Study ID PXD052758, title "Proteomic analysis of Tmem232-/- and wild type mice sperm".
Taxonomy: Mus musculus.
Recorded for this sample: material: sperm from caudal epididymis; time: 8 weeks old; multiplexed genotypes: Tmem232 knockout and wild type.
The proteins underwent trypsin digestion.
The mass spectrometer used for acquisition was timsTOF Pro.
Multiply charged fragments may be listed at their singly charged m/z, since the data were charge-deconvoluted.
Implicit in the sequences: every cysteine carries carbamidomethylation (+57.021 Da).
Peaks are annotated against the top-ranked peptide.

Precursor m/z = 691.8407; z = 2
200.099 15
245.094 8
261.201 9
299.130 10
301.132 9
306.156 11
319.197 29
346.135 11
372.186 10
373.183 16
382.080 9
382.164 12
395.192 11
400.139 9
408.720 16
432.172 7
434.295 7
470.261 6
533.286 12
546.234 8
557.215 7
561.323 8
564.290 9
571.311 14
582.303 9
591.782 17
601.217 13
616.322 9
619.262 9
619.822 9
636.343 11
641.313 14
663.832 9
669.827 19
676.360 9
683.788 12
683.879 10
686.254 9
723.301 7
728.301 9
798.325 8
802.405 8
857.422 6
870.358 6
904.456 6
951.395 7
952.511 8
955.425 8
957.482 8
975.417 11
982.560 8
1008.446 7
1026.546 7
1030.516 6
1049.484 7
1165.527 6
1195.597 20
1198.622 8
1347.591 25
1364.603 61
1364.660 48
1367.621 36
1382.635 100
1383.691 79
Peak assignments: 319.197 = y3; 561.323 = y5; 676.360 = y6; 641.313 = y11^2; 432.172 = b4; 951.395 = b8; 1165.527 = b10; 299.130 = b3-H2O
Peptide matches:
#1 TSQDKFDEITAK (0.90)
Formula: C59H95N15O23
Matched intensity: 10%
Cleavages seen: 7 of 11
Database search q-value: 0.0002
Protein match: Dynein regulatory complex protein 1 (Drc1, Q3USS3)
Species: Mus musculus
Observed mass: 1381.667 Da
Residues the ladder does not order: S2-D4, K5-F6, A11-K12